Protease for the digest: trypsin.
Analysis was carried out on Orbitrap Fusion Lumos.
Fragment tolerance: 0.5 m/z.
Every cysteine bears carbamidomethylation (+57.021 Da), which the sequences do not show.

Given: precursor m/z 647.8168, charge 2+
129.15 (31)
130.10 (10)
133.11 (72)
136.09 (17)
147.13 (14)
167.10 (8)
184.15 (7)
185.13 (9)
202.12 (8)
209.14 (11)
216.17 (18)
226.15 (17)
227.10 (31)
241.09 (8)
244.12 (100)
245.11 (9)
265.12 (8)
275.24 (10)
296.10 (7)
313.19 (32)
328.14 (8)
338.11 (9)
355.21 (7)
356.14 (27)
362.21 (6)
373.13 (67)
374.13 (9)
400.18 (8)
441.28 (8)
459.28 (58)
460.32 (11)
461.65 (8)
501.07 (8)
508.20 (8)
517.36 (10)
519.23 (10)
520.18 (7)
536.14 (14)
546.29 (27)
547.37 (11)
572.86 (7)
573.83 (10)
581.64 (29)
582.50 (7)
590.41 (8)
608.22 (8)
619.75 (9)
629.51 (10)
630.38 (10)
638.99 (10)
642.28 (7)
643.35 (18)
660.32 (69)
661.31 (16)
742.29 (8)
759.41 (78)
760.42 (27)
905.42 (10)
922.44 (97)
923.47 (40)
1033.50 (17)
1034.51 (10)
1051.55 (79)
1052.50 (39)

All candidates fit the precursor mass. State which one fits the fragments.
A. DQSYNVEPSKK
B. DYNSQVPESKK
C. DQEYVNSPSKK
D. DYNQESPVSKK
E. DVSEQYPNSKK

C. For the b and y ions, the match counts are 8 for A, 5 for B, 14 for C, 5 for D and 5 for E.

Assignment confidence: 99%
Fragment annotation: {"147.13": "y1", "275.24": "y2", "362.21": "y3", "459.28": "y4", "546.29": "y5", "660.32": "y6", "759.41": "y7", "922.44": "y8", "461.65": "y8 2+", "1051.55": "y9", "590.41": "y10 2+", "244.12": "b2", "373.13": "b3", "536.14": "b4", "129.15": "y1-H2O", "441.28": "y4-H2O", "642.28": "y6-H2O", "643.35": "y6-NH3", "1033.50": "y9-H2O", "517.36": "y9-H2O 2+", "226.15": "b2-H2O", "227.10": "b2-NH3", "355.21": "b3-H2O", "356.14": "b3-NH3", "519.23": "b4-NH3", "216.17": "a2", "508.20": "a4", "905.42": "y8-NH3 or a8", "638.99": "prec-H2O 2+", "136.09": "Imm-Y", "374.13": "b3 isotope", "460.32": "y4 isotope", "547.37": "y5 isotope", "661.31": "y6 isotope", "760.42": "y7 isotope", "923.47": "y8 isotope", "1052.50": "y9 isotope"}